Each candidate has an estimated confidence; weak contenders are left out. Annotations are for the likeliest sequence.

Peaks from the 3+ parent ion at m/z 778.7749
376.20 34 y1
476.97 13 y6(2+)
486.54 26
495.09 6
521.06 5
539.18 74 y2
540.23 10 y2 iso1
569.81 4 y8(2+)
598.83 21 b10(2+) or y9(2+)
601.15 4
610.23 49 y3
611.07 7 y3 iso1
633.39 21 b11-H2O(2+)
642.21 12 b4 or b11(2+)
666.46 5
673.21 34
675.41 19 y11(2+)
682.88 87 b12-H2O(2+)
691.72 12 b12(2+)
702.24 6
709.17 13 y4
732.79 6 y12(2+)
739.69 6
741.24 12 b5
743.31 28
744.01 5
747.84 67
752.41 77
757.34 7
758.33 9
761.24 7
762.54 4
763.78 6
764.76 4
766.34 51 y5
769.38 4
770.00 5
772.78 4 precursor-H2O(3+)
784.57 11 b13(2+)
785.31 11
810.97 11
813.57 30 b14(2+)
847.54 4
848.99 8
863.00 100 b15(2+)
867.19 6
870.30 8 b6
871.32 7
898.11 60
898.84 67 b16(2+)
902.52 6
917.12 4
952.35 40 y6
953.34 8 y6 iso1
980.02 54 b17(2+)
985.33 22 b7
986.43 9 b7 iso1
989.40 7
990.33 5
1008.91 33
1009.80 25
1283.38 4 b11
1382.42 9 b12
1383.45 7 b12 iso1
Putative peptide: [TMT6plex]-VVTLVEDPGGSVWGVAYK[TMT6plex] [0.99]
Formula: C103[13C]8H174N22[15N]2O30 | Theoretical neutral mass: 2333.3037 Da | Backbone bonds with an ion: 11 of 17 | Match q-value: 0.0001 | Measured neutral mass: 2333.303 Da

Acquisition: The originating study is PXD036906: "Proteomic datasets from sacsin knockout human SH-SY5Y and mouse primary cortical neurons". The sample analysed here came from Mus musculus. Digestion: trypsin. The method of fragmentation was CID. Fragments were measured at unit resolution, so match them within 0.5 m/z.